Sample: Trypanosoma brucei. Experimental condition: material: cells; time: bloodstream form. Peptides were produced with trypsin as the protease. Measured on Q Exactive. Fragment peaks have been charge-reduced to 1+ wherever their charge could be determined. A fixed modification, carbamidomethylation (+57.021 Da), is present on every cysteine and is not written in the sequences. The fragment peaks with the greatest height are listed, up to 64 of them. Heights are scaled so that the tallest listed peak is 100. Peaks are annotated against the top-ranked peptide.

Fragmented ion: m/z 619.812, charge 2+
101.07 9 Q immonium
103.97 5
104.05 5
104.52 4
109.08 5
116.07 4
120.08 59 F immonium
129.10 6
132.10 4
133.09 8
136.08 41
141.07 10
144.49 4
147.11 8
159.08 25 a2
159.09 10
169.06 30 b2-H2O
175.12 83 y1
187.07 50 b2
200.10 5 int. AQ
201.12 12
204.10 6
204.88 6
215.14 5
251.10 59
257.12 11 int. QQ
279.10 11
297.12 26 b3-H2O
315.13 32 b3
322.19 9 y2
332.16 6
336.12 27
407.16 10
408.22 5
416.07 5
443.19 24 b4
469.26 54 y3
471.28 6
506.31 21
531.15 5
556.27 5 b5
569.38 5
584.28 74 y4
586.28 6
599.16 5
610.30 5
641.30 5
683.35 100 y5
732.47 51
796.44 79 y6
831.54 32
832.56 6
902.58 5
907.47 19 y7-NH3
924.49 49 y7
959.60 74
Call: (fo)-SAQQLVDFFR [55%] or S(fo)AQQLVDFFR [30%]
Measured neutral mass: 1237.609 Da